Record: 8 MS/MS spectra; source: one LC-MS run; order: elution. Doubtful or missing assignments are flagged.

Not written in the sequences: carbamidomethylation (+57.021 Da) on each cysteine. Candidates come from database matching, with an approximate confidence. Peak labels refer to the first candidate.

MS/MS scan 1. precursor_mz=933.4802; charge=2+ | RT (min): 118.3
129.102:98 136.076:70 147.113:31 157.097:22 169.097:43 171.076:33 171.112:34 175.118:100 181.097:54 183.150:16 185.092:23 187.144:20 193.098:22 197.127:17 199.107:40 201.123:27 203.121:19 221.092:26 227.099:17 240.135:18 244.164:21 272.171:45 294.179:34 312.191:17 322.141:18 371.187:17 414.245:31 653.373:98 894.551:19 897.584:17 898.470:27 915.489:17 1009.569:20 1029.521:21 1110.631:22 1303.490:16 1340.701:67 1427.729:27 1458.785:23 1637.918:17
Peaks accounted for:
- 136.076: immonium Y
- 175.118: y1
- 193.098: a2
- 221.092: b2
- 240.135: internal PAA
- 322.141: b3
- 414.245: y4
- 653.373: y7
- 894.551: y9
- 1009.569: y10
- 1110.631: y11
ID: GYTSPSYTDLKPAAPAAR (strong)
PTMs: none
Molecular formula: C83H128N22O27
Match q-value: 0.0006

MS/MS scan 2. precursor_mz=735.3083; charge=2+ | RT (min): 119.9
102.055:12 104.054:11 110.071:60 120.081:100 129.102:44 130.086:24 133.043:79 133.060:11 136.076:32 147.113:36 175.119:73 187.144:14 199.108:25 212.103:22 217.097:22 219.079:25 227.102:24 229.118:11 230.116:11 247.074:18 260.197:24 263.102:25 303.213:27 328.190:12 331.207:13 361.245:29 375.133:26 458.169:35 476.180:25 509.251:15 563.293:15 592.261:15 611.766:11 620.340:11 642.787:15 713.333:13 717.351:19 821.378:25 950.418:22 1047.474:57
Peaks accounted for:
- 102.055: immonium E
- 104.054: immonium M
- 120.081: immonium F
- 133.043: immonium C(cam)
- 175.119: y1
- 263.102: b2
- 303.213: y2
- 563.293: y4
- 821.378: y6
- 950.418: y7
- 1047.474: y8
ID: FDCPEEEMEKR (very strong)
PTMs: only the fixed ones
Molecular formula: C60H92N16O23S2
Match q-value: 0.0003

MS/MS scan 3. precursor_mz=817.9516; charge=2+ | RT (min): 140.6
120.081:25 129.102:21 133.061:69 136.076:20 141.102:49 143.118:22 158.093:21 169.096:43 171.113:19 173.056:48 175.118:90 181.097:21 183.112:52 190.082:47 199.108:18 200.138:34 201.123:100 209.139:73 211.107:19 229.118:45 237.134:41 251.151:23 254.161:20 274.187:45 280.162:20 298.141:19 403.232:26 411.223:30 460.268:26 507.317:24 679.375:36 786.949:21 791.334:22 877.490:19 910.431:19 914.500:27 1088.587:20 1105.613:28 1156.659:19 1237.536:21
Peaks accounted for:
- 133.061: y1
- 173.056: y2-NH3
- 190.082: y2
- 201.123: a2
- 211.107: b2-H2O
- 229.118: b2
- 411.223: b4-H2O
- 679.375: b6
ID: EVISIHIGQAGIQVGN (strong)
PTMs: none
Molecular formula: C71H119N21O23
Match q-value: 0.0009

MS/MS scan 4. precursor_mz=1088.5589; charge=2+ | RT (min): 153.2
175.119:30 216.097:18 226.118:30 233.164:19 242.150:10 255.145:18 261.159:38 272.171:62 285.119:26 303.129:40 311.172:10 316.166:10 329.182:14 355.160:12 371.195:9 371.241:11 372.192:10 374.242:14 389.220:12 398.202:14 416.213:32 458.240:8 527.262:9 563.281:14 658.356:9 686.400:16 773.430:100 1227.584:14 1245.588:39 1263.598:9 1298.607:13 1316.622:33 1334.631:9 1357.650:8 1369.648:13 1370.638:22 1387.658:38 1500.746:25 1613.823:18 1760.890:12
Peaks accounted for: none
ID: none found

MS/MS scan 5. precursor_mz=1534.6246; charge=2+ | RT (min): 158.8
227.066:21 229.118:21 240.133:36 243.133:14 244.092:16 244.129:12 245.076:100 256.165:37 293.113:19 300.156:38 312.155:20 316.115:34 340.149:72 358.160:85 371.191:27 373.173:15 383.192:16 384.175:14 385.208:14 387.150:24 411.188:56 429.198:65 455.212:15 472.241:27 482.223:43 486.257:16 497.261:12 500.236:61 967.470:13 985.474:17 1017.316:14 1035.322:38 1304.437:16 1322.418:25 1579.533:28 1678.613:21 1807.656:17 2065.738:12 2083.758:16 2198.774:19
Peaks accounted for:
- 227.066: b2-H2O
- 229.118: internal DL
- 243.133: internal LE
- 244.092: internal GEG
- 244.129: internal KD
- 245.076: b2
- 256.165: internal LAA
- 293.113: y2-H2O
- 300.156: internal DLA
- 316.115: internal GEE
- 340.149: b3-H2O
- 358.160: b3
- 371.191: internal DLAA
- 373.173: internal EKD
- 385.208: internal AALE
- 411.188: b4-H2O
- 429.198: b4
- 472.241: a5
- 482.223: b5-H2O
- 486.257: internal LEKD
- 500.236: b5
- 967.470: b9-H2O
- 985.474: b9
- 1017.316: y10-H2O
- 1035.322: y10
- 1579.533: y16
- 1678.613: y17
- 1807.656: y18
- 2065.738: y20-H2O
- 2083.758: y20
- 2198.774: y21
ID: EDLAALEKDFEEVGAESAEGAGEGEGEEY with a calcium ion in place of two protons (+37.947 Da); the site is not settled (weak)

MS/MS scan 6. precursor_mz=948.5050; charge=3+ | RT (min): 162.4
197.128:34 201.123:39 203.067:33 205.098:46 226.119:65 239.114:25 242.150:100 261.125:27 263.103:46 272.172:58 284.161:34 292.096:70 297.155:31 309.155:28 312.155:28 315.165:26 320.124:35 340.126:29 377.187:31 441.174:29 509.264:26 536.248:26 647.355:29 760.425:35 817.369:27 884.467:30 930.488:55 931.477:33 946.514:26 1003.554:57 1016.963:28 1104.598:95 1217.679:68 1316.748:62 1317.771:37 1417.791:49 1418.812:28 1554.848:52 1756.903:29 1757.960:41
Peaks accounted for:
- 242.150: b3
- 284.161: internal SPV
- 320.124: internal GFD
- 340.126: internal SDH
- 441.174: internal SDHT
- 647.355: y6
- 760.425: y7
- 946.514: y9
- 1003.554: y10
- 1104.598: y11
- 1217.679: y12
- 1316.748: y13
- 1417.791: y14
- 1554.848: y15
- 1756.903: y17
ID: LAGFDSPVWLSDHTVITGSVLQGTVSR via the M+1 peak (strong)
PTMs: none
Molecular formula: C127H200N34O40
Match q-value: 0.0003

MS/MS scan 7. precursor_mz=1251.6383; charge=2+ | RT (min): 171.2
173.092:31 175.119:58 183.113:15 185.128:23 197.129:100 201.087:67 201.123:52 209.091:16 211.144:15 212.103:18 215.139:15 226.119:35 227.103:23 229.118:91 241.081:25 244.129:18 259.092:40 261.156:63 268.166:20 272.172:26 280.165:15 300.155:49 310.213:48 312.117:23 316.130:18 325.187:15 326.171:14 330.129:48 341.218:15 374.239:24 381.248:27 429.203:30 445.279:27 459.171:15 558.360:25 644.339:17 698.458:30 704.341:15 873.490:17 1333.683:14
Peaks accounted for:
- 201.123: a2
- 229.118: b2
- 244.129: y2-NH3
- 261.156: y2
- 300.155: b3
- 310.213: internal PVL
- 312.117: internal EAE-H2O
- 326.171: internal EPV
- 330.129: internal EAE
- 374.239: y3
- 381.248: internal PVLA
- 429.203: b4
- 445.279: y4
- 459.171: internal EAEE
- 558.360: y5
- 873.490: y7
- 1333.683: y12
ID: VEAEEPVLATEGAQGFWELAINK via the M+1 peak (strong)
PTMs: none
Molecular formula: C113H173N27O37
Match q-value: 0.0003

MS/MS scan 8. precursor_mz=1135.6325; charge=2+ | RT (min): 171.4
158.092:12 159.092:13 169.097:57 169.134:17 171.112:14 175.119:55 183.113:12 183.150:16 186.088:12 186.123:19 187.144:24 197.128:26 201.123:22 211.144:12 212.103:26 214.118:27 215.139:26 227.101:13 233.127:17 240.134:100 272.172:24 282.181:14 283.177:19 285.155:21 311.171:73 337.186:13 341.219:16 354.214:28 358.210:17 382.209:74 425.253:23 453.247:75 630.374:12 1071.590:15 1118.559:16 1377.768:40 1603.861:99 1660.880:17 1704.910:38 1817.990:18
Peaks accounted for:
- 158.092: y1-NH3
- 159.092: immonium W
- 169.097: b2
- 171.112: internal LG
- 175.119: y1
- 183.113: internal LS-H2O
- 183.150: internal PL-CO
- 187.144: internal IT-CO
- 197.128: internal IT-H2O
- 201.123: internal LS
- 211.144: internal PL
- 214.118: internal AAA
- 215.139: internal IT
- 227.101: internal PE
- 240.134: b3
- 282.181: internal PLA
- 283.177: a4
- 285.155: internal AAAA
- 311.171: b4
- 354.214: a5
- 382.209: b5
- 425.253: a6
- 453.247: b6
- 630.374: y5
- 1377.768: y12
- 1603.861: y14
- 1704.910: y15
- 1817.990: y16
ID: PAAAAAITPEPLALSHEVWLGR (strong)
PTMs: none
Molecular formula: C104H164N28O29
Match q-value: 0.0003

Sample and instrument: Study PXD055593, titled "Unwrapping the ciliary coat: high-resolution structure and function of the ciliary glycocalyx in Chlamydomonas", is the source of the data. The sample was sourced from Chlamydomonas reinhardtii. The study characterises the ciliary glycocalyx of Chlamydomonas reinhardtii, whose main component is the mucin-like glycoprotein FMG1B, using cryo-EM, cryo-ET and proteomics, and compares wild type with fmg1b and fmg1a-fmg1b mutants. The runs deposited here are in-source CID LC-MS/MS analyses of isolated cilia from the wild-type strain, used to identify N-glycosites of FMG1B. The sample: strain: M32; genotype: wild type; material: isolated cilia. Proteolysis: trypsin. Acquisition details: instrument Q Exactive HF, fragmentation HCD.